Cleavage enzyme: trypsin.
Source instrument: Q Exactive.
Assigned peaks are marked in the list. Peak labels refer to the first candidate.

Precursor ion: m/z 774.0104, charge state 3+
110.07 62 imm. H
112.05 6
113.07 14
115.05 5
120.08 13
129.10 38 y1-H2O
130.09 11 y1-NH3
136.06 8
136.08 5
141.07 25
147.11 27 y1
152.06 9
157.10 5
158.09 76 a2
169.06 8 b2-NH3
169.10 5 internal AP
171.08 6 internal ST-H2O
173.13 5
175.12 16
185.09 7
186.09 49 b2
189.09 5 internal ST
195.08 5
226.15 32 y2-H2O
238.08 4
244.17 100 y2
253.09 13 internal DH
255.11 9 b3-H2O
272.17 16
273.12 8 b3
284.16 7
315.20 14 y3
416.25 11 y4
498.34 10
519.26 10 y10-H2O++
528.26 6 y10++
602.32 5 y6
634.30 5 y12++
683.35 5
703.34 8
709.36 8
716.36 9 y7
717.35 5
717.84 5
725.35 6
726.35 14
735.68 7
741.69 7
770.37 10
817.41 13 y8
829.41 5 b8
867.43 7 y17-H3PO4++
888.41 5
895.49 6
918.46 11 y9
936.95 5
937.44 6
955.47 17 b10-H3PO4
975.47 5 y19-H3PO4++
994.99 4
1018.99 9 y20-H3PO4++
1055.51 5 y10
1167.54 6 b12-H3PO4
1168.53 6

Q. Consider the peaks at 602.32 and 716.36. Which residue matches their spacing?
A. Between the peaks lies a gap of 114.04, matching asparagine (N), for which the residue mass is 114.04.

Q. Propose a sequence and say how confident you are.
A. NASTDALRGS(+79.97)PDHTTNGETAPK (near certain)